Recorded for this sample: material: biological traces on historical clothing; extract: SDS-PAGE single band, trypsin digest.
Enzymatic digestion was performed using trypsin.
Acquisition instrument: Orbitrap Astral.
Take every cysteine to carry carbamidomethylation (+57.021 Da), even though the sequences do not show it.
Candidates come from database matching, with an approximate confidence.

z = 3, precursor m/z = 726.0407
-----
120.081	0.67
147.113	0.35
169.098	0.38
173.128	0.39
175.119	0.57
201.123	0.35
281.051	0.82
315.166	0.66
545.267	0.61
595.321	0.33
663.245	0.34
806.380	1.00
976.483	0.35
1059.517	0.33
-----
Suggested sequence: SLNLPVTNTLM[Oxidation]GLGGFPGTDR (probable, 90%)
Molecular formula: C94H154N26O31S | Calculated monoisotopic mass: 2175.0994 Da | Mass error: +0.4 ppm | Matched intensity: 69% | Bond coverage: 6 of 20 | Measured neutral mass: 2175.100 Da | Residues whose order the peaks leave open: S1-L2, L4-M11, G12-L13, G14-F16, P17-D20
Peak annotations:
y1 175.119
y5 545.267
y8 806.380
y10 976.483
b2 201.123
b3 315.166
y11-CH4SO 1059.517
a2 173.128
imm(F) 120.081